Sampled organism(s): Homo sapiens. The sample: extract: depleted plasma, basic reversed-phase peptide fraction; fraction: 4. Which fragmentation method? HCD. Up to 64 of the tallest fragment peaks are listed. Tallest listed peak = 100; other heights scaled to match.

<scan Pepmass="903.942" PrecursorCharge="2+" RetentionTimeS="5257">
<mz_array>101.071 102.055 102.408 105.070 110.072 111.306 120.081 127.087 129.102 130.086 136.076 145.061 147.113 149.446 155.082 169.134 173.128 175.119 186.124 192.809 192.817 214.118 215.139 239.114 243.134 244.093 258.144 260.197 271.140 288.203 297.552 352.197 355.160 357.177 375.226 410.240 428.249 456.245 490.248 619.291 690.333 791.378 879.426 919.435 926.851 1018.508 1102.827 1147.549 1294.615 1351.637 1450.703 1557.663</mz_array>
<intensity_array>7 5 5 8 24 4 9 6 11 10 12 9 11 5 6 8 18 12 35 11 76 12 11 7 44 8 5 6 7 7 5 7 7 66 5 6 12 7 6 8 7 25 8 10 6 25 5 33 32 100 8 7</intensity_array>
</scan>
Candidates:
  LENVGFEVQTAEDDLK, 99%
Modified residues: none; Theoretical neutral mass: 1805.8683 Da; Cleavages seen: 14 of 15; From protein: Complement component C6 (C6, P13671); Location: 236-251
Peak assignments: 101.07 -> immonium Q, 102.06 -> immonium E, 120.08 -> immonium F, 129.10 -> y1-H2O, 130.09 -> y1-NH3, 147.11 -> y1, 186.12 -> internal NV-CO, 214.12 -> internal NV, 215.14 -> a2, 243.13 -> b2, 244.09 -> internal EN, 260.20 -> y2, 271.14 -> internal NVG, 357.18 -> b3, 375.23 -> y3, 428.25 -> a4, 456.25 -> b4, 490.25 -> y4, 619.29 -> y5, 690.33 -> y6, 791.38 -> y7, 919.44 -> y8, 1018.51 -> y9, 1147.55 -> y10, 1294.62 -> y11, 1351.64 -> y12, 1450.70 -> y13